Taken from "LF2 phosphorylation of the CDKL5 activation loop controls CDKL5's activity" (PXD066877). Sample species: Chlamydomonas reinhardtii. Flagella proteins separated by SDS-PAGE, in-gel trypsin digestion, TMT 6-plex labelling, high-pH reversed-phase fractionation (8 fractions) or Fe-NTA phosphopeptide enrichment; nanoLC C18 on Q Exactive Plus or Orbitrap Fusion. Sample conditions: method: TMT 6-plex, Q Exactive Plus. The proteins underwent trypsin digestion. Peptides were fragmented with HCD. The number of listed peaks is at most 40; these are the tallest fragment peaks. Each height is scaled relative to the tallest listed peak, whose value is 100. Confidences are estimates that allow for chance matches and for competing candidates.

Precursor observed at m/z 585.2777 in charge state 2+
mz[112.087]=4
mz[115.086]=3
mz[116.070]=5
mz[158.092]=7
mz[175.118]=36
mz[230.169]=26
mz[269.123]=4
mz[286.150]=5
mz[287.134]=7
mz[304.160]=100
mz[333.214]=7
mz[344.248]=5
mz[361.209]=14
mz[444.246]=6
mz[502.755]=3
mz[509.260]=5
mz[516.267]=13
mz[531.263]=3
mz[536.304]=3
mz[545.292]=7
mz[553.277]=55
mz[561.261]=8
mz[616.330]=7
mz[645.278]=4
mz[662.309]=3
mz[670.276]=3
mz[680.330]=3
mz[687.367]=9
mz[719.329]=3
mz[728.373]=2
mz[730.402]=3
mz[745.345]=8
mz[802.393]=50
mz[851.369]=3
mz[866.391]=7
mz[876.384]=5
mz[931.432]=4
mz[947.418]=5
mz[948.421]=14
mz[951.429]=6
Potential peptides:
1. (tmt)-MM(ox)TAADER, probability 98%
Modified residues: a TMT 6/10/11-plex tag on the N-terminus and oxidation on M2
Precursor mass error: -0.9 ppm
Protein's organism: Chlamydomonas reinhardtii
Observed mass: 1168.541 Da
Order taken from the database: A5-D6
Fragment matches: y1 175.118, y2 304.160, y5 561.261, y6 662.309, b1 361.209, b4 680.330, b6 866.391, y1-NH3 158.092, y2-H2O 286.150, y2-NH3 287.134, y6-NH3 645.278, y7-CH4SO 745.345, b2-CH4SO 444.246, b3-CH4SO 545.292, b4-CH4SO 616.330, b5-CH4SO 687.367, b6-CH4SO 802.393, b7-CH4SO 931.432, a1 333.214, precursor-CH4SO^2 553.277, imm R-NH3 112.087, whole tag 230.169